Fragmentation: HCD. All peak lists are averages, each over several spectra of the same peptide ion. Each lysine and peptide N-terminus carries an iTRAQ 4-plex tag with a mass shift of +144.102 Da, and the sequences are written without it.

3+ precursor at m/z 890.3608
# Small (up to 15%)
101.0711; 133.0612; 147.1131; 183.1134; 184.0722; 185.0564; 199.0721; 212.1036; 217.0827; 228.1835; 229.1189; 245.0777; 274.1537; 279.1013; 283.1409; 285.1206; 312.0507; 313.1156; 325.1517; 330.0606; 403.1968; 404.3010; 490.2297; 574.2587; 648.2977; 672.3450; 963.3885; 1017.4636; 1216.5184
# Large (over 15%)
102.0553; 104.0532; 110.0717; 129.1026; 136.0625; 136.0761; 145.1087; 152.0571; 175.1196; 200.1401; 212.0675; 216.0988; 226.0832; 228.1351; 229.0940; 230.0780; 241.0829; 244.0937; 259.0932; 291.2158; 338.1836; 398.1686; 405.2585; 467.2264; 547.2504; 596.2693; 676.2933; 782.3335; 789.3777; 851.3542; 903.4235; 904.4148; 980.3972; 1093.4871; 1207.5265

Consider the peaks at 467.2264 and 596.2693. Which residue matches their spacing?
The gap comes to 129.0429. The residue that fits is glutamate (E), residue mass 129.0426.

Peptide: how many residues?
Its length is 21 residues.

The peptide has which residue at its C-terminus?
R (arginine).

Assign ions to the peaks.
y(1) +R at 175.1196, y(2) +Y at 338.1836, y(3) +E at 467.2264, y(4) +E at 596.2693, y(6) +GE at 782.3335, b(1) +E at 274.1537, b(2) +E at 403.1968, b(3) +S at 490.2297, b(4) +G at 547.2504, b(5) +E at 676.2933, b(6) +I at 789.3777, b(7) +N at 903.4235, b(8) +N at 1017.4636, y(7)-H3PO4 at 851.3542, y(8)-H3PO4 at 980.3972, y(9)-H3PO4 at 1093.4871, y(10)-H3PO4 at 1207.5265, b(10)-NH3 at 1216.5184, a(5) at 648.2977, int. ES-H2O at 199.0721, int. IN-CO at 200.1401, int. NE-CO at 216.0988, int. ES at 217.0827, int. NE-H2O at 226.0832, int. IN at 228.1351, int. NN at 229.0940, int. EE-H2O at 241.0829, int. NE at 244.0937, int. EE at 259.0932, immonium E at 102.0553, immonium M at 104.0532, immonium Y at 136.0761, tag ion at 145.1087, b(7) M+1 at 904.4148

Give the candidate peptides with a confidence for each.
EESGEINNESMNLES(ph)GEEEYR (firm)